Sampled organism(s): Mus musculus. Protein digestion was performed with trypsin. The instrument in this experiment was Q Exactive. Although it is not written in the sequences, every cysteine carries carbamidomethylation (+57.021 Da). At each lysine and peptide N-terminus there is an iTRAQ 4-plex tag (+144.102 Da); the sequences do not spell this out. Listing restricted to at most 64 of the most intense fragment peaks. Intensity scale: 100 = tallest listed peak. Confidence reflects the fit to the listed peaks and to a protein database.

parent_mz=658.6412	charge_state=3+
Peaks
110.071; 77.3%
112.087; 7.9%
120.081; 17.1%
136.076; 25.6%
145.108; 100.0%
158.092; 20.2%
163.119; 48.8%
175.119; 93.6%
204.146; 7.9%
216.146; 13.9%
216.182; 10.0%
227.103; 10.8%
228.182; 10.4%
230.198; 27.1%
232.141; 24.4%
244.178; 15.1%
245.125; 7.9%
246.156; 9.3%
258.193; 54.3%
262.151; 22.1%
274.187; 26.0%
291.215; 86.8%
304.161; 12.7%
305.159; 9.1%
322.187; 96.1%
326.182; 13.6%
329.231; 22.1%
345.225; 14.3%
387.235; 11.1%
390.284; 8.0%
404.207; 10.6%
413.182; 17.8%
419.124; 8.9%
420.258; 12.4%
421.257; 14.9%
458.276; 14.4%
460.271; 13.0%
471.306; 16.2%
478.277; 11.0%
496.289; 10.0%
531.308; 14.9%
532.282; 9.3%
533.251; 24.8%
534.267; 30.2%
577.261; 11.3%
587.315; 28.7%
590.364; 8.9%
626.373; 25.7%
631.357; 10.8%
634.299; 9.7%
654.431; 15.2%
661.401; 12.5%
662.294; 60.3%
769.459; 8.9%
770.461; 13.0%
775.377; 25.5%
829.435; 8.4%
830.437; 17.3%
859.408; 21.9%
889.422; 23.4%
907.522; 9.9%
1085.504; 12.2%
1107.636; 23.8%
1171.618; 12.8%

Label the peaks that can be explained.
110.071 imm H, 112.087 imm R-NH3, 120.081 imm F, 145.108 whole tag, 158.092 y1-NH3+, 175.119 y1+, 216.182 a1+, 244.178 b1+, 305.159 y2-NH3+, 322.187 y2+, 404.207 b2+, 419.124 int CEE, 533.251 b3+, 534.267 y4+, 634.299 a4+, 662.294 b4+, 775.377 b5+, 859.408 y7+, 889.422 b6+, 1085.504 y9+

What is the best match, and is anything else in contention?
- VCEELNPESTHPDFR | 99%

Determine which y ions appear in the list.
y1, y2, y4, y7 and y9.